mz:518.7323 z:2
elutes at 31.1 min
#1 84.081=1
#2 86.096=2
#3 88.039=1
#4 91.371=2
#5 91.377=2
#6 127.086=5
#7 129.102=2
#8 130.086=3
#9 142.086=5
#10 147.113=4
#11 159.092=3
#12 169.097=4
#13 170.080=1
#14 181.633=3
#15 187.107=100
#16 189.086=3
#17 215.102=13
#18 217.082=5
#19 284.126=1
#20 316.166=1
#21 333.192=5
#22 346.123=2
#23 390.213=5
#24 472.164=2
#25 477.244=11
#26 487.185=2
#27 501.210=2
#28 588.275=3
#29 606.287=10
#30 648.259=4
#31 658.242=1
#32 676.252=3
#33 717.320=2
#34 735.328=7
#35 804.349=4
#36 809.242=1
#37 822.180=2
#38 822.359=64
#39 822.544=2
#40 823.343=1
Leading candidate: DVSEESGWK [99%]
Share of listed intensity explained: 86%
Backbone bonds with an ion: 7 of 8
Observed mass: 1035.450 Da
Peaks accounted for: 147.113 = y1; 333.192 = y2; 390.213 = y3; 477.244 = y4; 606.287 = y5; 735.328 = y6; 822.359 = y7; 215.102 = b2; 129.102 = y1-H2O; 130.086 = y1-NH3; 316.166 = y2-NH3; 588.275 = y5-H2O; 717.320 = y6-H2O; 804.349 = y7-H2O; 284.126 = b3-H2O; 88.039 = a1; 187.107 = a2; 189.086 = internal-SE-CO; 217.082 = internal-SE; 346.123 = internal-SEE; 84.081 = immonium K-NH3; 159.092 = immonium W

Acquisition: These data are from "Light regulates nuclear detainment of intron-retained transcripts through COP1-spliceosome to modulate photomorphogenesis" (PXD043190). The sample comes from Arabidopsis thaliana. Proteins were cut into peptides with trypsin. Instrument = Orbitrap Fusion; fragmentation = HCD.